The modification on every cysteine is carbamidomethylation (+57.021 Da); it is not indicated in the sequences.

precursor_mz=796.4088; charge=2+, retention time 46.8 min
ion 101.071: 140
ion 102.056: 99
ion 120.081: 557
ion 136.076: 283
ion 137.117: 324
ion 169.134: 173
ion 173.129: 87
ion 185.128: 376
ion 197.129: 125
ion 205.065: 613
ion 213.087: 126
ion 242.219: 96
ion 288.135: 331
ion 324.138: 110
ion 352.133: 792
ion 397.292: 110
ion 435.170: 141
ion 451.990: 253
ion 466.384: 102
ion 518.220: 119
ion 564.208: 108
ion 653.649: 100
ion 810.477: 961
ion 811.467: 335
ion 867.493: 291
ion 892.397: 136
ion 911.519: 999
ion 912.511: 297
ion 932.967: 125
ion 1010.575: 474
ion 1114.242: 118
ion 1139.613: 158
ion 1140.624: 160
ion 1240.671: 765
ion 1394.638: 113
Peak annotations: y1 185.128; y8 810.477; y9 911.519; y10 1010.575; y11 1139.613; y12 1240.671; b2 205.065; b3 352.133; b3-CH4SO 288.135; b4-H2O 435.170; b5-H2O 564.208; a3 324.138; internal PV-CO 169.134; internal PV 197.129; Imm-E 102.056; Imm-F 120.081; y11+i 1140.624
Putative peptide: M[Oxidation]GFTEVTPVTGASLR[Label:13C(6)15N(4)]
Certainty: very high
Mods: oxidation on M1 and a heavy SILAC label on R15
Elemental formula: C62[13C]6H112N14[15N]4O23S
Intensity explained: 69%
Bonds covered: 7 of 14
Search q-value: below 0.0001
Protein match: Double-stranded RNA-specific adenosine deaminase (ADAR, P55265)
Position in protein: 802-816
Measured neutral mass: 1590.803 Da
Residues the ladder does not order: M1-G2, P8-L14

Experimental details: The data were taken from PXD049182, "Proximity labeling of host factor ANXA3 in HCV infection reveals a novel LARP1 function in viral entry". SILAC-labeled Huh7.5 cells, biotin labeling, streptavidin pull-down of mixed light/heavy lysates, SDS-PAGE and in-gel trypsin digestion; nanoAcquity C18 60 min gradient, Q Exactive DDA top15 HCD. Protein cleavage by trypsin. MS2 spectra: HCD, acquired on Q Exactive.